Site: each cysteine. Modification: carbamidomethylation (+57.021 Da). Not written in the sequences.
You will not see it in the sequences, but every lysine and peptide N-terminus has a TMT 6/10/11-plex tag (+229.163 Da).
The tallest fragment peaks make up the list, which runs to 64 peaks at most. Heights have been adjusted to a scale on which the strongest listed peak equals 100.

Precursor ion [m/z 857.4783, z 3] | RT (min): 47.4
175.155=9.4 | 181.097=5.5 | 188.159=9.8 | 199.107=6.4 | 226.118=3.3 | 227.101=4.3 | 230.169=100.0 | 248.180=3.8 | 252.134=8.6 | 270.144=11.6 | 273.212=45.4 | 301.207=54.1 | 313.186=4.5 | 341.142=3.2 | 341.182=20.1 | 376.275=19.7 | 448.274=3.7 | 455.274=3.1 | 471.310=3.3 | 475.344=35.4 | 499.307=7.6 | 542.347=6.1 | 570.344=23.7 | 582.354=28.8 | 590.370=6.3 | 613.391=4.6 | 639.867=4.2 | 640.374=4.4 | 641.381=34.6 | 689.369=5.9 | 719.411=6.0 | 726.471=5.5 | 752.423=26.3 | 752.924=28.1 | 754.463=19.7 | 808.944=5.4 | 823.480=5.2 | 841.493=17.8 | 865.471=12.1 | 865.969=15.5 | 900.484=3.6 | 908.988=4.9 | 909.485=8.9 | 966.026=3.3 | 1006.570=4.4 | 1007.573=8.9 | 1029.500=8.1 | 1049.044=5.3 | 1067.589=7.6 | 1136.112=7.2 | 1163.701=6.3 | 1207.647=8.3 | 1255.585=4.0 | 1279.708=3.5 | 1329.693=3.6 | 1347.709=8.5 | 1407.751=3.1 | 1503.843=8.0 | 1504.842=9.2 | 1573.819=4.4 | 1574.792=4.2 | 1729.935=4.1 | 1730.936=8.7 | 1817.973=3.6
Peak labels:
376.275	y1
475.344	y2
590.370	y3
719.411	y4
1163.701	y6
582.354	y6++
639.867	y7++
1503.843	y9
752.423	y9++
1729.935	y11
865.471	y11++
908.988	y12++
301.207	b1
499.307	b3
570.344	b4
641.381	b5
754.463	b6
841.493	b7
1067.589	b9
823.480	b7-H2O
273.212	a1
471.310	a3
542.347	a4
726.471	a6
181.097	int. PT-H2O
199.107	int. PT
226.118	int. PQ
227.101	int. PE
252.134	int. PTA-H2O
270.144	int. PTA
341.142	int. PQD
341.182	int. PTAA
689.369	int. DSKE
230.169	tag ion
640.374	y7++ iso1
752.924	y9++ iso1
865.969	y11++ iso1
909.485	y12++ iso1
1504.842	y9 iso1
Potential peptides:
1. APTAALSPEPQDSKEDVK - 99%
Molecular formula: C104[13C]12H191N24[15N]3O37
Calculated monoisotopic mass: 2569.4208 Da
Precursor error: -3.0 ppm
Bond coverage: 13 of 17
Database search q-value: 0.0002
Neutral mass: 2569.413 Da

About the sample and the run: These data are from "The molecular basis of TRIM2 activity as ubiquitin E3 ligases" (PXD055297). Species in the dataset: Homo sapiens and Mus musculus. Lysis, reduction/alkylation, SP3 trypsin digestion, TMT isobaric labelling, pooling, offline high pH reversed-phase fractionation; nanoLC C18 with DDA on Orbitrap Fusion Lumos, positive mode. Conditions of this sample: method: TMT isobaric labelling, high pH reversed-phase fractionation, nanoLC-MS/MS DDA; fraction: fraction 10. The proteins had been digested by trypsin. The experiment used HCD for fragmentation.